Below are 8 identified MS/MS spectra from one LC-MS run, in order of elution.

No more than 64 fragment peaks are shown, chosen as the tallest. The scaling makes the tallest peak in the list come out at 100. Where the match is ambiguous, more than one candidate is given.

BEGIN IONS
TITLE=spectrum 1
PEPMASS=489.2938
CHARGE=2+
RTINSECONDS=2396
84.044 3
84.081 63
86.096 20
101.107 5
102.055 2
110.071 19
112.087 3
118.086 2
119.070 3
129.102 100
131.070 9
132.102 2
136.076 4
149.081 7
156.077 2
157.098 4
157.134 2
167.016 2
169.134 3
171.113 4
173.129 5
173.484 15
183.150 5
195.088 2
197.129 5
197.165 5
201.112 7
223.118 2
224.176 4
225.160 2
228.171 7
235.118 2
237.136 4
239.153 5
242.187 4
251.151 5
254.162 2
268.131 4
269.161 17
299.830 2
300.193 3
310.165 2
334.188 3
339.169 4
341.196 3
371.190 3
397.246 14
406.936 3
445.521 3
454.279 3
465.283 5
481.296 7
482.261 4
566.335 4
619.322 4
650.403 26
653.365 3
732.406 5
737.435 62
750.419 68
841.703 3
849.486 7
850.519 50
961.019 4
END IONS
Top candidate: KVPSTPVHL
Estimated probability: 99%
Backbone bonds with an ion: 7 of 8 | Taxon: Homo sapiens | Observed mass: 976.573 Da
Peak labels:
imm. K-NH3: 84.081
imm. L/I: 86.096
a1: 101.107
imm. H: 110.071
y1: 132.102
b2: 228.171
y2-H2O: 251.151
y2: 269.161
int(PVH): 334.188
y4: 465.283
int(PSTPV): 482.261
y5: 566.335
int(PSTPVH): 619.322
y6: 653.365
y7-H2O: 732.406
y7: 750.419
y8: 849.486

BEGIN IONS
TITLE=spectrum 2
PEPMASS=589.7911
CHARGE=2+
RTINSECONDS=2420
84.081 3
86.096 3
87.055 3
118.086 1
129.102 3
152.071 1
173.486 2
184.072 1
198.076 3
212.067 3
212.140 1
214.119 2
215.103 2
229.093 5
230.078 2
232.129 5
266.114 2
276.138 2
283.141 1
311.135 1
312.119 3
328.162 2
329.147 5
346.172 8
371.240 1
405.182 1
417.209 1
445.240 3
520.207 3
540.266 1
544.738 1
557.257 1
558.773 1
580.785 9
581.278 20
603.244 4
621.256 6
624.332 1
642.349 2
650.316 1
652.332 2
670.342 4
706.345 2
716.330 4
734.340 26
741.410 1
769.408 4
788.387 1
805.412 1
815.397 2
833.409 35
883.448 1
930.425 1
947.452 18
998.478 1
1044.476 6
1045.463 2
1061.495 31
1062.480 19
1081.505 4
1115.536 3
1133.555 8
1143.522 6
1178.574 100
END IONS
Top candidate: KM(ox)EDTLVNNV
Estimated probability: 99%
Backbone bonds with an ion: 8 of 9 | Taxon: Homo sapiens | Observed mass: 1177.568 Da
Peak labels:
imm. K-NH3: 84.081
imm. L/I: 86.096
imm. N: 87.055
y1: 118.086
b2-CH4SO: 212.140
y2-H2O: 214.119
y2-NH3: 215.103
int(NN): 229.093
y2: 232.129
b2: 276.138
b5++: 311.135
y3-H2O: 328.162
y3-NH3: 329.147
y3: 346.172
b3: 405.182
b7++: 417.209
y4: 445.240
b4: 520.207
b5-CH4SO: 557.257
parent-H2O++: 580.785
parent-NH3++: 581.278
b5-H2O: 603.244
b5: 621.256
y6-NH3: 642.349
b6-CH4SO: 670.342
a6: 706.345
b6-H2O: 716.330
b6: 734.340
b7-CH4SO: 769.408
a7: 805.412
b7-H2O: 815.397
b7: 833.409
b8-CH4SO: 883.448
b8-NH3: 930.425
b8: 947.452
b9-NH3: 1044.476
b9: 1061.495
parent: 1178.574

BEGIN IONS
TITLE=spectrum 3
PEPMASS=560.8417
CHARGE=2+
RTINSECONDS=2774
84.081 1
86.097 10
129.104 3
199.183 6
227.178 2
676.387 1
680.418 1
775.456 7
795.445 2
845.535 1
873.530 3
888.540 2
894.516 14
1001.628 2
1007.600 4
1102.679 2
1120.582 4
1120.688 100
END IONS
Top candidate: IIVDRIYKT
Estimated probability: 99%
Backbone bonds with an ion: 6 of 8 | Taxon: Homo sapiens | Observed mass: 1119.669 Da
Peak labels:
imm. K-NH3: 84.081
imm. L/I: 86.097
a2: 199.183
b2: 227.178
y5: 680.418
y6: 795.445
a7: 845.535
b7: 873.530
y7: 894.516
b8: 1001.628
y8: 1007.600
parent: 1120.688

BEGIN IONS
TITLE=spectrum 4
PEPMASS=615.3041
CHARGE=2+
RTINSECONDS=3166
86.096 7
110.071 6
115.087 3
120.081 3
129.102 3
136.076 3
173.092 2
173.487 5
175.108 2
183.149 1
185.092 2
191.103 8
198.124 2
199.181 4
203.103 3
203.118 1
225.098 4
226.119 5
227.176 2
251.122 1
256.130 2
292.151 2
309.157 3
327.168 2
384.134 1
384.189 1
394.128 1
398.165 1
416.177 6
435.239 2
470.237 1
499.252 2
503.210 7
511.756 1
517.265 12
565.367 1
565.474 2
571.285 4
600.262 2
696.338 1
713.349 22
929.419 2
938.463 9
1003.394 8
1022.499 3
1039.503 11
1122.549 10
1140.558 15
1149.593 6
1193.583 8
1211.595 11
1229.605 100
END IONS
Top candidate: FMHSPLPQTTA
Estimated probability: 99%
Backbone bonds with an ion: 7 of 10 | Taxon: Homo sapiens | Observed mass: 1228.594 Da
Peak labels:
imm. L/I: 86.096
imm. H: 110.071
imm. F: 120.081
y2-H2O: 173.092
y2: 191.103
a2: 251.122
y3: 292.151
int(PQT-H2O): 309.157
int(PQT): 327.168
b3-H2O: 398.165
b3: 416.177
int(HSPL): 435.239
y5-H2O: 499.252
b4: 503.210
y5: 517.265
b5: 600.262
b6: 713.349
b8: 938.463
b9: 1039.503
b10-H2O: 1122.549
b10: 1140.558
parent: 1229.605

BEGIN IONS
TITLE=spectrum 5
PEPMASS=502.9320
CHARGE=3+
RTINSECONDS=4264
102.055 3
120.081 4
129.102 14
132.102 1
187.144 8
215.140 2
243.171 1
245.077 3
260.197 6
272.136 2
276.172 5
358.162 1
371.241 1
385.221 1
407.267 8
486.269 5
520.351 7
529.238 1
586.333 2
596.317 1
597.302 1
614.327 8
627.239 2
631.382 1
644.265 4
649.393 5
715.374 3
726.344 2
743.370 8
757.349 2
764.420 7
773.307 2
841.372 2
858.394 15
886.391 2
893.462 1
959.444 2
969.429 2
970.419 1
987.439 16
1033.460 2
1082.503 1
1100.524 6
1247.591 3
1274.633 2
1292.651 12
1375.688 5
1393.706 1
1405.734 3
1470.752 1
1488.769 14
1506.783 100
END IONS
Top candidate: TLRDQEDEIFKL
Estimated probability: 99%
Backbone bonds with an ion: 11 of 11 | Taxon: Homo sapiens | Observed mass: 1505.774 Da
Peak labels:
imm. E: 102.055
imm. F: 120.081
y1: 132.102
a2: 187.144
b2: 215.140
y2-NH3: 243.171
int(ED): 245.077
y2: 260.197
int(RD): 272.136
int(FK): 276.172
int(DEI): 358.162
b3: 371.241
int(LRD): 385.221
y3: 407.267
b4: 486.269
y4: 520.351
int(RDQE): 529.238
a5: 586.333
b5-H2O: 596.317
b5-NH3: 597.302
b5: 614.327
y5-H2O: 631.382
y5: 649.393
a6: 715.374
b6-NH3: 726.344
b6: 743.370
y6: 764.420
b7-NH3: 841.372
b7: 858.394
y7: 893.462
a8: 959.444
b8-H2O: 969.429
b8-NH3: 970.419
b8: 987.439
b9: 1100.524
b10: 1247.591
y10-H2O: 1274.633
y10: 1292.651
b11: 1375.688
y11: 1405.734
parent: 1506.783

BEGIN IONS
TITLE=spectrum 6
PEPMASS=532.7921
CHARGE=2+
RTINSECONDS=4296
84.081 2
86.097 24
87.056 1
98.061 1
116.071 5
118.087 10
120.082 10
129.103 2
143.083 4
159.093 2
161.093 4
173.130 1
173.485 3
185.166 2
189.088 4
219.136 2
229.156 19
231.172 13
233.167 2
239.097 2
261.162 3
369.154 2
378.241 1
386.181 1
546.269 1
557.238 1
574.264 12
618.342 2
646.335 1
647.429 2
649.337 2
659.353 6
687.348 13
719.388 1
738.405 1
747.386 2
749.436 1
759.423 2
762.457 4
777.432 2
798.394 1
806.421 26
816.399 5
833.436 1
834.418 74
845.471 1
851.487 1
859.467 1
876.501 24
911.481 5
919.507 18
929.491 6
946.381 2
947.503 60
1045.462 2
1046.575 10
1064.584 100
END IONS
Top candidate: STNDRLFLV
Estimated probability: 99%
Backbone bonds with an ion: 7 of 8 | Taxon: Homo sapiens | Observed mass: 1063.570 Da
Peak labels:
imm. L/I: 86.097
imm. N: 87.056
y1: 118.087
imm. F: 120.082
a2: 161.093
b2: 189.088
y2: 231.172
int(LF-CO): 233.167
int(LF): 261.162
y3: 378.241
int(NDR): 386.181
a5: 546.269
b5-NH3: 557.238
b5: 574.264
y5: 647.429
a6: 659.353
b6: 687.348
y6: 762.457
a7: 806.421
b7: 834.418
y7-NH3: 859.467
y7: 876.501
a8: 919.507
b8-H2O: 929.491
b8: 947.503
parent: 1064.584

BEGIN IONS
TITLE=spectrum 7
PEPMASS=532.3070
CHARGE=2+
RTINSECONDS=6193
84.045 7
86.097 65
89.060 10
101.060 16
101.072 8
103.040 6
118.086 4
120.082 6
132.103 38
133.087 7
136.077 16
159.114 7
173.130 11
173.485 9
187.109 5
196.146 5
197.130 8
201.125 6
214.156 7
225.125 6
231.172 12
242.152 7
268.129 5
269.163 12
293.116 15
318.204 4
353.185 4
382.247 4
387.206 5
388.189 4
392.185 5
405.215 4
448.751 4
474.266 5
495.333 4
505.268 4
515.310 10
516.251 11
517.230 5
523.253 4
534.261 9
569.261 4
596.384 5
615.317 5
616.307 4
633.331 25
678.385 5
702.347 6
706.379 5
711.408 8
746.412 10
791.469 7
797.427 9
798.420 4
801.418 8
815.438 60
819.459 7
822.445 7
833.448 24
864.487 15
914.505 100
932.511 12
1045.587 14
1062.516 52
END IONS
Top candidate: QIYEVLSVI
Estimated probability: 99%
Backbone bonds with an ion: 7 of 8 | Taxon: Homo sapiens | Observed mass: 1062.599 Da
Peak labels:
imm. E-H2O: 84.045
imm. L/I: 86.097
a1: 101.072
y1: 132.103
imm. Y: 136.077
int(SV-CO): 159.114
int(LS-CO): 173.130
int(SV): 187.109
int(LS): 201.125
a2: 214.156
b2-NH3: 225.125
y2: 231.172
b2: 242.152
int(YE): 293.116
y3: 318.204
b3-H2O: 387.206
b3-NH3: 388.189
int(YEV): 392.185
b3: 405.215
int(IYEV): 505.268
b4-H2O: 516.251
b4-NH3: 517.230
b4: 534.261
b5-H2O: 615.317
b5-NH3: 616.307
b5: 633.331
b6: 746.412
b7-H2O: 815.438
b7: 833.448
b8-H2O: 914.505
b8: 932.511

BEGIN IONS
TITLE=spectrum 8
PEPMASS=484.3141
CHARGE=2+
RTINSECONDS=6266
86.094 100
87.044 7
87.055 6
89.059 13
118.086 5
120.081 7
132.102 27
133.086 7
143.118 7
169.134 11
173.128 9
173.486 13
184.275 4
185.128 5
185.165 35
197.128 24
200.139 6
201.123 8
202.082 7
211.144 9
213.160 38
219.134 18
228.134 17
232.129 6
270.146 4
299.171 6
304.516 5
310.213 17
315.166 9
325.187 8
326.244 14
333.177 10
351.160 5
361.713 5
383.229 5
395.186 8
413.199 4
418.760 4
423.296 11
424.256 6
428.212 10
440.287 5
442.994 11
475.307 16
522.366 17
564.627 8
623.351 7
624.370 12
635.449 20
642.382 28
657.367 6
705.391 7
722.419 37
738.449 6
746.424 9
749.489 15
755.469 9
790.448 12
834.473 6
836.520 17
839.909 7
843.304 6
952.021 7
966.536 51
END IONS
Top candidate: LVLPVINSI
Estimated probability: 99%
Backbone bonds with an ion: 7 of 8 | Taxon: Homo sapiens | Observed mass: 966.614 Da
Peak labels:
imm. L/I: 86.094
imm. N: 87.055
y1: 132.102
int(PV-CO): 169.134
a2: 185.165
int(PV): 197.128
int(IN-CO): 200.139
y2-H2O: 201.123
int(NS): 202.082
int(LP): 211.144
b2: 213.160
y2: 219.134
int(IN): 228.134
int(VLP): 310.213
y3-H2O: 315.166
b3: 326.244
y3: 333.177
b4: 423.296
int(PVIN): 424.256
parent-H2O++: 475.307
b5: 522.366
y6-H2O: 624.370
b6: 635.449
y6: 642.382
b7: 749.489
y7: 755.469
b8: 836.520

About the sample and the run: Sample origin: Homo sapiens. Sample conditions: run type: fraction series; strain: SK-N-MC expressing HLA-A*02:01; material: cells; health: Ewing sarcoma; treatment: untreated; extract: HLA class I peptides (bb7.2 immunoprecipitation); fraction: 7. These peptides were analyzed without prior protease digestion. Measurements were performed with Orbitrap Fusion as the instrument.